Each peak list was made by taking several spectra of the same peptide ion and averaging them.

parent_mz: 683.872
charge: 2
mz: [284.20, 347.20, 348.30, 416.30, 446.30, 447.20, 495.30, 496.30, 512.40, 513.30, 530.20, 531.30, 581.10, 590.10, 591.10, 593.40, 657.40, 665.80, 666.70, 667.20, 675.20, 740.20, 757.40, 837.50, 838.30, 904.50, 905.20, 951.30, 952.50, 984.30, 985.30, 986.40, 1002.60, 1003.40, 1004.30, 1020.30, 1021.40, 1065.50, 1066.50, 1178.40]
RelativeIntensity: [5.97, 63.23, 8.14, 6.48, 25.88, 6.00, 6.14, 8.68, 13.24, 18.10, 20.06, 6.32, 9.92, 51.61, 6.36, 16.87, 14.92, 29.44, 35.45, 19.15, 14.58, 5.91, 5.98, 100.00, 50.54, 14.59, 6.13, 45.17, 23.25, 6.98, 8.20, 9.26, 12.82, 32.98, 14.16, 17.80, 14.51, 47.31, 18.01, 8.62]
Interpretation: STLNNPFFVSLK
Reliability: 99%
Mods: none
Monoisotopic mass: 1365.7293 Da
Matched intensity: 53%
Backbone bonds with an ion: 7 of 11
Protein's organism: Escherichia coli
Fragment ions:
837.50 y7
347.20 y3
590.10 y10(2+)
1065.50 y9
951.30 y8
446.30 y4
530.20 b5
513.30 b5-NH3
1066.50 y9 13C
593.40 y5
416.30 b4
531.30 b5 13C
447.20 y4 13C
757.40 b7-NH3
284.20 b3-H2O

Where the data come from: Sample source (organism): Escherichia coli. Fragment ions were generated by CID. Fragment m/z values are accurate only to about 0.5.